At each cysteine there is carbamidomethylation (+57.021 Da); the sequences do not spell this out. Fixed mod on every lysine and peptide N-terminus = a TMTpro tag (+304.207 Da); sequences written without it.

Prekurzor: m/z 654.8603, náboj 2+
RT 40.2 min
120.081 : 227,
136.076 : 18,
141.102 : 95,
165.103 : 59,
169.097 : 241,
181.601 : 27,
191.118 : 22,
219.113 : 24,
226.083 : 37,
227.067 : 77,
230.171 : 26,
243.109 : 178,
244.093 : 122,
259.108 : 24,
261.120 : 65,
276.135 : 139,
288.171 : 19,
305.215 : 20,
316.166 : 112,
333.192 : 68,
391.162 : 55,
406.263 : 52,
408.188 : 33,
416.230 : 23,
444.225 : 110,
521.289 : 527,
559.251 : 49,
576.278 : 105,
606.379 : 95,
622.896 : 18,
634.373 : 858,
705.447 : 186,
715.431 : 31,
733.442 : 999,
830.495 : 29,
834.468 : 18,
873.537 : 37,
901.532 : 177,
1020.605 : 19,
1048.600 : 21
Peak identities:
261.12 y(2) +QN
408.19 y(3) +F
576.28 y(5) +PA
406.26 b(1) +T
521.29 b(2) +D
634.37 b(3) +L
733.44 b(4) +V
830.50 b(5) +P
901.53 b(6) +A
1048.60 b(7) +F
243.11 y(2)-H2O
244.09 y(2)-NH3
391.16 y(3)-NH3
559.25 y(5)-NH3
715.43 b(4)-H2O
606.38 a(3)
705.45 a(4)
873.54 a(6)
1020.61 a(7)
141.10 internal-PA-CO
169.10 internal-PA
191.12 internal-AF-CO
219.11 internal-AF
276.14 internal-FQ
316.17 internal-PAF
444.23 internal-PAFQ
120.08 imm F
305.22 tag ion
First choice: TDLVPAFQN
Conf.: very strong, 99%
PTMs: only the fixed ones; Molecular formula: C53[13C]7H94N12[15N]2O18; Explained intensity: 92%; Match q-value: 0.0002; Species: Mus musculus; Neutral mass: 1307.706 Da; Order taken from the database: Q8-N9

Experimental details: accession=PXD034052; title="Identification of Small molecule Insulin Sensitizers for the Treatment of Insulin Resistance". Sample species: Mus musculus. Conditions of this sample: multiplex: pooled TMTpro-16plex channels of mixed experimental conditions. The enzyme used for digestion was trypsin. Fragmentation was carried out by HCD, with Orbitrap Eclipse as the instrument.